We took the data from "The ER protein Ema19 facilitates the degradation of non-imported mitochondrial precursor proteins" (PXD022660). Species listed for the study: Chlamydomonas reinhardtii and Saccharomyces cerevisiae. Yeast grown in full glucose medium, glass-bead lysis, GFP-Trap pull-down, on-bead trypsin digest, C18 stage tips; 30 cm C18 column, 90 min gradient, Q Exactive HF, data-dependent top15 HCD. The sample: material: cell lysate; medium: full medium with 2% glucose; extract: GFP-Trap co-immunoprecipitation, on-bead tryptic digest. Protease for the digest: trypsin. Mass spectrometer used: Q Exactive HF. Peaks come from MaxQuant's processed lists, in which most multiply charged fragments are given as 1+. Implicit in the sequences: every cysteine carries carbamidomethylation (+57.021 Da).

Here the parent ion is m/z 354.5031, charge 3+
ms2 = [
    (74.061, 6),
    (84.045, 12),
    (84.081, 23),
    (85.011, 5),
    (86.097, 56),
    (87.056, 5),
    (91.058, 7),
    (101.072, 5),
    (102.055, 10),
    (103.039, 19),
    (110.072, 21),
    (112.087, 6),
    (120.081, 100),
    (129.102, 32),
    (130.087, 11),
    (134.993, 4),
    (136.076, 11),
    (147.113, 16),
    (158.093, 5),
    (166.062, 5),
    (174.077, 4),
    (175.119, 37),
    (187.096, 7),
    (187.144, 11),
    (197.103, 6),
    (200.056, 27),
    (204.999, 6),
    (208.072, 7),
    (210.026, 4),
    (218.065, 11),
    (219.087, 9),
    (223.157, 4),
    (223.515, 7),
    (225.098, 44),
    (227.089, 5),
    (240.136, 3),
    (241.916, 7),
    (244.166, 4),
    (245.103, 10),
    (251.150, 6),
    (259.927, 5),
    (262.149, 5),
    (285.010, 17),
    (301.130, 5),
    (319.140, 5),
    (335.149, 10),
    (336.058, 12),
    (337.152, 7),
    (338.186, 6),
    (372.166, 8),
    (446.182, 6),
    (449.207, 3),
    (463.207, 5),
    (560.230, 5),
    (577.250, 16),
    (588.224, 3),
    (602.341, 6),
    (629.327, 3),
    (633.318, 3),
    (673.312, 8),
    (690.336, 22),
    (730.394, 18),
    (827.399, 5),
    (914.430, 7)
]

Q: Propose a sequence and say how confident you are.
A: FSHINQCR
How sure: 0.99

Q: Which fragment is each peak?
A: 175.119 (y_1), 335.149 (y_2), 463.207 (y_3), 577.250 (y_4), 690.336 (y_5), 827.399 (y_6), 914.430 (y_7), 372.166 (b_3), 158.093 (y_1-NH3), 446.182 (y_3-NH3), 560.230 (y_4-NH3), 673.312 (y_5-NH3), 449.207 (y_7-NH3++), 197.103 (internal-SH-CO), 223.157 (internal-HI-CO), 225.098 (internal-SH), 251.150 (internal-HI), 84.045 (imm. Q-NH3), 86.097 (imm. L/I), 87.056 (imm. N), 101.072 (imm. Q), 110.072 (imm. H), 112.087 (imm. R-NH3), 120.081 (imm. F)

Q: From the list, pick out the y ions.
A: y1, y2, y3, y4, y5, y6 and y7.

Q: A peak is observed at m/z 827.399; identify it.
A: The m/z 827.399 peak is y_6, meaning the last 6 residues (HINQCR), charge 1+.